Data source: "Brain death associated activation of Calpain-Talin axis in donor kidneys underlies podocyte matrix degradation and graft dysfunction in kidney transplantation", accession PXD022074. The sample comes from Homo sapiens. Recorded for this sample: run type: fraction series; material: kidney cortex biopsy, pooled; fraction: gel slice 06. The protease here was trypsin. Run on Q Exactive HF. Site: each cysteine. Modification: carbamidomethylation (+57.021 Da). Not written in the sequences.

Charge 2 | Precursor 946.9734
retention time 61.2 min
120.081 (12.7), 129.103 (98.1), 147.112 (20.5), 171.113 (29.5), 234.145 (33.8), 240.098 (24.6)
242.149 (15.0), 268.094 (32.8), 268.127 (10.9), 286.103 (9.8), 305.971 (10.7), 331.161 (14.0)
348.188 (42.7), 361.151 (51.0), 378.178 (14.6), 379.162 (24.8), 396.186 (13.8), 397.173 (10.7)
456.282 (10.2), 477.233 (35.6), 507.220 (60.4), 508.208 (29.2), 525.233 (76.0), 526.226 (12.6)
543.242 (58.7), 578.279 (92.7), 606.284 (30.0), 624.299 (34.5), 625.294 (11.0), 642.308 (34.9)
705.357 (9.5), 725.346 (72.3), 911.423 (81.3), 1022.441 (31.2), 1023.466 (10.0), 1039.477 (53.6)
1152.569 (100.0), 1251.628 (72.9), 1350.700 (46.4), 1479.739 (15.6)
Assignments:
147.112,y1
234.145,y2
348.188,y3
477.233,y4
578.279,y5
725.346,y6
911.423,y7
1039.477,y8
1152.569,y9
1251.628,y10
1350.700,y11
1479.739,y12
286.103,b2
543.242,b4
642.308,b5
129.103,y1-H2O
331.161,y3-NH3
1022.441,y8-NH3
268.094,b2-H2O
396.186,b3-H2O
397.173,b3-NH3
525.233,b4-H2O
624.299,b5-H2O
242.149,LQ internal
456.282,KEVV internal
120.081,F immonium
Putative IDs:
#1 (ac)-ENKEVVLQWFTENSK (0.70)
Observed mass: 1891.932 Da